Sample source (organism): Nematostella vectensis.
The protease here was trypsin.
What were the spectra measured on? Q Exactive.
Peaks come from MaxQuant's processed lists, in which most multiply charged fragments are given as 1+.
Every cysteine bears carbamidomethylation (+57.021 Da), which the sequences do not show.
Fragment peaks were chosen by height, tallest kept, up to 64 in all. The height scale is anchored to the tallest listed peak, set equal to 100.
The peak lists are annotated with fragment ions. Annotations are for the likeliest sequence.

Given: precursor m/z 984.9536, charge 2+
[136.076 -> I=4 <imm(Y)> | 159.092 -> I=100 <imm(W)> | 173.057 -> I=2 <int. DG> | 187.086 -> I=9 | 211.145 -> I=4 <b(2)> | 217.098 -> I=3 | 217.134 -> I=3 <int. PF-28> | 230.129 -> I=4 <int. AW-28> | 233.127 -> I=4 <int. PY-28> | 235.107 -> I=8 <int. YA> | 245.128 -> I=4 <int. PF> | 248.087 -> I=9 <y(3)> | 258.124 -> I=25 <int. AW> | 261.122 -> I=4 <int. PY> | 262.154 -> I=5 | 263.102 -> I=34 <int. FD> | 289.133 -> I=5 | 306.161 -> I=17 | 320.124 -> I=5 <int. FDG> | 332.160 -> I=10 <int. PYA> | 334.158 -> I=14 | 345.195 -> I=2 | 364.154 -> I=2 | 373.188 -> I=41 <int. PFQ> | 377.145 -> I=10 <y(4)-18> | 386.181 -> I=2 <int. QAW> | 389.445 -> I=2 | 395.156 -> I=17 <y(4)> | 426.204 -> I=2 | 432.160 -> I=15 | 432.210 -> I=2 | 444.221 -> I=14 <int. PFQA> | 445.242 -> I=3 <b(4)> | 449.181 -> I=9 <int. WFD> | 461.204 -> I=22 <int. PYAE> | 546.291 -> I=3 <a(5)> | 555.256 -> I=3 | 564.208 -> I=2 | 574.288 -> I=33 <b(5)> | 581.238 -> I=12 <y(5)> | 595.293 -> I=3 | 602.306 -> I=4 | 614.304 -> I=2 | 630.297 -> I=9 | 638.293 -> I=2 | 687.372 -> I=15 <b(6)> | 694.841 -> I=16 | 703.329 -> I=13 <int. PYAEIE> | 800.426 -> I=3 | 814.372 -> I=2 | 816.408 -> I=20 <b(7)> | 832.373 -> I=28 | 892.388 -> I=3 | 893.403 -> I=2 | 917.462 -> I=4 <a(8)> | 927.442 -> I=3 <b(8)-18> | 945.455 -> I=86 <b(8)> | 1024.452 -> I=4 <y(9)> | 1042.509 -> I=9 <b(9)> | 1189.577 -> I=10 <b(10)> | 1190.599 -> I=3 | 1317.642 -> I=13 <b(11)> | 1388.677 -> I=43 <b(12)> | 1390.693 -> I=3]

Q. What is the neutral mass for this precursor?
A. 1967.893 Da, where the mass equals 2 times (m/z − 1.00728).

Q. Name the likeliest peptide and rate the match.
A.
1. LPYAEIEEPFQAWFDGG - 99%

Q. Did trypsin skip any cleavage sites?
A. None were missed.

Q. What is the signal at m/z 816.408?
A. m/z 816.408 is identified as b(7), representing the first 7 residues (LPYAEIE), charge 1+.

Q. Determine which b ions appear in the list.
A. b2, b4, b5, b6, b7, b8, b9, b10, b11 and b12.